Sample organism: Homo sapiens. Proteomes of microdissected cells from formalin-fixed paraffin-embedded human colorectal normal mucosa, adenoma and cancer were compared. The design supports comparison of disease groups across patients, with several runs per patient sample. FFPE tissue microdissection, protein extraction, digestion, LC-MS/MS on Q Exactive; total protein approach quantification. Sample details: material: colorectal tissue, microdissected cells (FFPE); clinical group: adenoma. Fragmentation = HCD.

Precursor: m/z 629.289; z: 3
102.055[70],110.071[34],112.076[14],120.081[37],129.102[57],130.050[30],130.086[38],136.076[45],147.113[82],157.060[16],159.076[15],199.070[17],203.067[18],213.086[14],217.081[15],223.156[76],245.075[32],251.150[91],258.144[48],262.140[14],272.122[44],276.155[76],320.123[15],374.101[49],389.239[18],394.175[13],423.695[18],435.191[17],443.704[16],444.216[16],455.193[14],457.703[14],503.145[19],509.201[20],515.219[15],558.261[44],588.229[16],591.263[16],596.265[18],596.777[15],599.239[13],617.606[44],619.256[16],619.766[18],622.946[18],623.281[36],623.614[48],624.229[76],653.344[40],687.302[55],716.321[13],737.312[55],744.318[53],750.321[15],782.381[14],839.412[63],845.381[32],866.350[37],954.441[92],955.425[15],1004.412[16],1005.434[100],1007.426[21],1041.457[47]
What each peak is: 102.055 [immonium E]; 129.102 [y1-H2O]; 130.086 [y1-NH3]; 136.076 [immonium Y]; 147.113 [y1]; 159.076 [internal-GT]; 199.070 [internal-SE-H2O]; 203.067 [internal-SD]; 217.081 [internal-SE]; 258.144 [y2-H2O]; 276.155 [y2]; 389.239 [y3]; 444.216 [b4]; 457.703 [b9-H2O²⁺]; 515.219 [b10-H2O²⁺]; 558.261 [b5]; 591.263 [y11-H2O²⁺]; 623.281 [prec-H2O³⁺]; 623.614 [prec-NH3³⁺]; 653.344 [y5]; 687.302 [b6]; 744.318 [b7]; 782.381 [y6]; 839.412 [y7]; 845.381 [b8]; 954.441 [y8]; 1041.457 [y9]
Possible peptides:
1. ARSENEGTSDGETYIEK | near certain
Mods: none
Calculated monoisotopic mass: 1884.8337 Da
Bond coverage: 12 of 16
Order taken from the database: A1-E4, T13-Y14